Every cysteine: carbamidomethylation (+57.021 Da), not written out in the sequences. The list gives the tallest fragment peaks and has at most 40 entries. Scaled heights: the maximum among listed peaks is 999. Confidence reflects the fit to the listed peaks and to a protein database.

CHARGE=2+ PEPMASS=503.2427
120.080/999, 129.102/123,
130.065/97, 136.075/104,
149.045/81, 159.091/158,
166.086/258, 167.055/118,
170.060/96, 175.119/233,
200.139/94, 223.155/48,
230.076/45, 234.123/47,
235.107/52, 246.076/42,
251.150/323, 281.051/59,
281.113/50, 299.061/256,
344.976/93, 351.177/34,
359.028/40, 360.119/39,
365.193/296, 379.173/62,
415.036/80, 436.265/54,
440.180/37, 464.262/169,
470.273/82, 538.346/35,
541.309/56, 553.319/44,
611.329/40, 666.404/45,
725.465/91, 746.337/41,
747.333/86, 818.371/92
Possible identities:
1. LHNVFNDF: 99%
Mods: none
Formula: C47H64N12O13
Theoretical neutral mass: 1004.4716 Da
Precursor mass error: -0.7 ppm
Matched intensity: 48%
Bonds covered: 6 of 7
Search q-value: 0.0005
Specificity: one end was not made by the enzyme
Residues whose order the peaks leave open: L1-H2
Peak identities: 120.08 = immonium F | 166.09 = y(1) | 223.16 = a(2) | 230.08 = internal-ND | 251.15 = b(2) | 281.11 = y(2) | 351.18 = internal-HNV | 365.19 = b(3) | 436.27 = a(4) | 464.26 = b(4) | 611.33 = b(5)

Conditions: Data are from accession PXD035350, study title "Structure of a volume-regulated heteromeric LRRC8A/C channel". Species listed for the study: Homo sapiens and Mus musculus. Digestion enzyme: trypsin. Note that the instrument was Orbitrap Exploris 480.